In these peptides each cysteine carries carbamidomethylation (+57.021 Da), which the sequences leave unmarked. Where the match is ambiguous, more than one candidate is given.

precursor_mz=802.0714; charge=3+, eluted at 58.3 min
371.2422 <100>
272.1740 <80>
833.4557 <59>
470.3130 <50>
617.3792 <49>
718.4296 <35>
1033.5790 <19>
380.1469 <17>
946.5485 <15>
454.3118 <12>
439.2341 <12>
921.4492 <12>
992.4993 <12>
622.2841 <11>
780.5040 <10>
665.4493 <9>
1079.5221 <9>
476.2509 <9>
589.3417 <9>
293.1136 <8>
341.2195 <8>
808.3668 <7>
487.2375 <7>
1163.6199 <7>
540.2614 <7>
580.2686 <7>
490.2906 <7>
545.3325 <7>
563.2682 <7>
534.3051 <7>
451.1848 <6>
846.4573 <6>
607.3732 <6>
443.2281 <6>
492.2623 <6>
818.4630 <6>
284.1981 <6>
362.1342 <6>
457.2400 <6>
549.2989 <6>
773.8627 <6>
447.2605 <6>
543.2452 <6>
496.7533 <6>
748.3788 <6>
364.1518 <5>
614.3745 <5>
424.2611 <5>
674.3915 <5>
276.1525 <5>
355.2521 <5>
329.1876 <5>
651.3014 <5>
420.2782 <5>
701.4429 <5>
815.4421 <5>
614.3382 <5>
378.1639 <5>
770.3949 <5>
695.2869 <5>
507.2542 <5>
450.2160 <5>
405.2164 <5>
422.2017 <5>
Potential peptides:
  YSQKDWLASYESLDTFVVPR	confident
Molecular formula: C111H162N26O34
Cleavages seen: 14 of 19
From protein: V-type proton ATPase subunit C (VATC, Q9SCB9)
Order not fixed by the main ion series: Y1-K4, Y10-E11, P19-R20
Peak assignments:
y2 272.1740
internal-YE 293.1136
b3-NH3 362.1342
internal-DTF 364.1518
y3 371.2422
internal-SYE 380.1469
internal-TFVV 447.2605
internal-ASYE 451.1848
y4 470.3130
b8^2+ 496.7533
b4 507.2542
b9^2+ 540.2614
y5 617.3792
b5 622.2841
y6 718.4296
b6 808.3668
y7-H2O 815.4421
y7 833.4557
b7 921.4492
y8 946.5485
b8 992.4993
y9 1033.5790
b9 1079.5221

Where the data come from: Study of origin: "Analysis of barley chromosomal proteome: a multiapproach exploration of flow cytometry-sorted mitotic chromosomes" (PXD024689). The sample was prepared from Hordeum vulgare. Sample details: strain: Morex. Proteins were digested with trypsin. Instrument: maXis.